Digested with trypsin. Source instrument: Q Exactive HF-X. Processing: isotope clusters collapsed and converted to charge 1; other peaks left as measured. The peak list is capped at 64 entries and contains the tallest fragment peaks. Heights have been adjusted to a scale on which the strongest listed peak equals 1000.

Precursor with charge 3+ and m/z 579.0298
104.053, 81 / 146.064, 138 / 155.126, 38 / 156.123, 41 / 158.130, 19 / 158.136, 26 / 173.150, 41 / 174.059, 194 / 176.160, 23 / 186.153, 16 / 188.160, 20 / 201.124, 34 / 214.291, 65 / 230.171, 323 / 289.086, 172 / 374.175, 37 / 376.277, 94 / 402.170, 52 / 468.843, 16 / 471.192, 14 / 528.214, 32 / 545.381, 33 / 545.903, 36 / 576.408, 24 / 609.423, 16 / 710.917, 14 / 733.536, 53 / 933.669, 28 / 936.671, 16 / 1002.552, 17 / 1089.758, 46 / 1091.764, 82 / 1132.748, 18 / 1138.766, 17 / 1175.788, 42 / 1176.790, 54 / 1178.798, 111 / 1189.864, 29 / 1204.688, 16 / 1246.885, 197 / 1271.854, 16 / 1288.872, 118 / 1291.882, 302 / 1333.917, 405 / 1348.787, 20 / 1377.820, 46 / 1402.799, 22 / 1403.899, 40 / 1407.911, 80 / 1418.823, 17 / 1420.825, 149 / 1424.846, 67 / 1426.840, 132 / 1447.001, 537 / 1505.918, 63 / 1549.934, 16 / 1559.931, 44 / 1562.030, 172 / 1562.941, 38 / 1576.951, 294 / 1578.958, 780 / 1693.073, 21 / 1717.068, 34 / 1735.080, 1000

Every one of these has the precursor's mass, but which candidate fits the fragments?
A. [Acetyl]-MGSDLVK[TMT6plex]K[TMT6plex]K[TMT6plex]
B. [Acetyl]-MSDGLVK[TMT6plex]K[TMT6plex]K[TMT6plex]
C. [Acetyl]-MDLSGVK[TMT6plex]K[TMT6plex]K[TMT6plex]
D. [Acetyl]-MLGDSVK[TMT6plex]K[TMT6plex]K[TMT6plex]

Answer: C
The b and y ions that match come to 7 for A, 7 for B, 12 for C and 7 for D.

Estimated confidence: near certain
Fragment annotation:
376.277 y1
733.536 y2
545.903 y3++
1189.864 y4
1246.885 y5
1333.917 y6
1447.001 y7
1562.030 y8
174.059 b1
289.086 b2
402.170 b3
1002.552 b7
471.192 b4-H2O
528.214 b5-H2O
146.064 a1
374.175 a3
1735.080 precursor
104.053 M immonium
230.171 cleaved tag